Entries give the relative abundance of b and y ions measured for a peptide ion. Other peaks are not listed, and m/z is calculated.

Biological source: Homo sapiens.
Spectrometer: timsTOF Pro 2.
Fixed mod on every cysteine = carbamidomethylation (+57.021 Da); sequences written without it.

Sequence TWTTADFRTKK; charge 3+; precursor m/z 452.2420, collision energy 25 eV
(275.208 40) (y2+); (288.134 23) (b2+); (340.216 37) (y5++); (483.772 40) (y8++); (534.296 100) (y9++); (627.336 35) (y10++); (679.425 27) (y5+); (794.452 47) (y6+);
(865.489 24) (y7+); (966.537 25) (y8+)

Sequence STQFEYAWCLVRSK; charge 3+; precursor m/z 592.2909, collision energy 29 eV
(390.246 74) (y3+); (474.758 13) (y7++); (489.314 75) (y4+); (510.276 96) (y8++); (591.808 82) (y9++); (602.398 38) (y5+); (656.329 67) (y10++); (729.864 100) (y11++);
(762.429 74) (y6+); (793.893 51) (y12++); (814.880 72) (b13++); (844.417 50) (y13++); (948.508 54) (y7+); (1019.545 44) (y8+); (1311.651 43) (y10+)

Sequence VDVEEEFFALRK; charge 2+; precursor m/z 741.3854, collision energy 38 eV
(303.214 50) (y2+); (314.171 49) (b3+); (416.298 58) (y3+); (443.214 61) (b4+); (487.335 91) (y4+); (572.256 53) (b5+); (634.404 51) (y5+); (701.299 36) (b6+);
(781.472 100) (y6+); (848.367 18) (b7+); (910.515 58) (y7+); (1039.557 17) (y8+); (1168.600 47) (y9+); (1267.668 44) (y10+); (1382.695 48) (y11+)

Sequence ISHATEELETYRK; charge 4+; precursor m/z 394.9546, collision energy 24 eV
(338.182 46) (b3+); (348.687 48) (y5++); (409.219 21) (b4+); (466.277 21) (y3+); (510.267 28) (b5+); (567.325 100) (y4+); (620.314 21) (y10++); (639.310 43) (b6+);
(696.367 41) (y5+); (768.352 30) (b7+); (809.452 27) (y6+)

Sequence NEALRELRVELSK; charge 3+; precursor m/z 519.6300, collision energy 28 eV
(234.145 61) (y2+); (347.229 32) (y3+); (422.766 63) (y7++); (476.271 12) (y4+); (487.287 15) (y8++); (541.309 39) (b9++); (575.340 22) (y5+); (584.315 33) (b5+);
(605.831 100) (b10++); (621.880 29) (y10++); (657.399 52) (y11++); (662.373 57) (b11++); (705.889 45) (b12++); (713.358 37) (b6+); (721.920 47) (y12++)

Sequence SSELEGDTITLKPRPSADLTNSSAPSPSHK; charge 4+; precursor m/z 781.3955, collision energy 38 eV
(304.114 48) (b3+); (326.674 67) (y6++); (417.198 26) (b4+); (468.257 100) (y4+); (546.241 45) (b5+); (555.289 30) (y5+); (652.341 62) (y6+); (706.344 52) (y14++);
(718.289 66) (b7+); (723.378 43) (y7+); (810.410 26) (y8+); (897.442 47) (y9+); (924.964 6) (y18++); (932.421 18) (b9+); (1006.021 65) (b19++); (1011.485 32) (y10+);
(1056.545 26) (b20++); (1146.552 30) (b11+); (1200.598 70) (b23++); (1225.617 40) (y12+); (1353.688 28) (y26++)

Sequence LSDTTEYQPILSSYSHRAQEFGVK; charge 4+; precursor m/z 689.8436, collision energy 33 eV
(316.150 42) (b3+); (417.198 39) (b4+); (450.271 18) (y4+); (518.246 31) (b5+); (579.314 44) (y5+); (647.288 25) (b6+); (661.336 48) (y11++); (704.852 38) (y12++);
(707.372 27) (y6+); (748.368 51) (y13++); (778.409 40) (y7+); (804.910 42) (y14++); (810.352 28) (b7+); (861.452 43) (y15++); (909.979 100) (y16++); (938.410 16) (b8+);
(974.008 31) (y17++); (1055.539 14) (y18++); (1071.569 25) (y9+); (1089.527 7) (b19++); (1120.061 27) (y19++); (1148.547 28) (b10+); (1170.585 18) (y20++)

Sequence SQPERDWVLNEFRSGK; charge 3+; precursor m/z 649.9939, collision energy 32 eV
(216.098 57) (b2+); (419.214 38) (y7++); (442.193 42) (b4+); (450.204 51) (b7++); (475.756 70) (y8++); (499.738 36) (b8++); (525.291 55) (y9++); (594.336 49) (y5+);
(598.294 31) (b5+); (618.330 61) (y10++); (677.823 46) (b11++); (713.321 42) (b6+); (723.378 45) (y6+); (753.894 52) (y12++); (837.421 64) (y7+); (866.942 100) (y14++);
(899.401 44) (b7+); (901.434 55) (b15++); (950.505 39) (y8+); (998.469 36) (b8+); (1049.574 12) (y9+); (1111.553 45) (b9+); (1225.596 30) (b10+); (1235.653 26) (y10+);
(1350.680 12) (y11+)

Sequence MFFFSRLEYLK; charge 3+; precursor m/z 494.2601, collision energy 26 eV
(279.116 35) (b2+); (454.764 43) (y7++); (528.298 46) (y8++); (601.832 100) (y9++); (675.366 85) (y10++); (1055.588 38) (y8+); (1058.513 11) (b8+)

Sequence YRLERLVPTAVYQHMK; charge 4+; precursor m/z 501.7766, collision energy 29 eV
(278.153 16) (y2+); (415.212 29) (y3+); (438.723 49) (y7++); (465.780 71) (b7++); (543.271 53) (y4+); (564.830 56) (b9++); (600.348 52) (b10++); (649.883 100) (b11++);
(706.334 89) (y5+); (795.444 60) (b13++); (805.403 51) (y6+); (977.487 13) (y8+)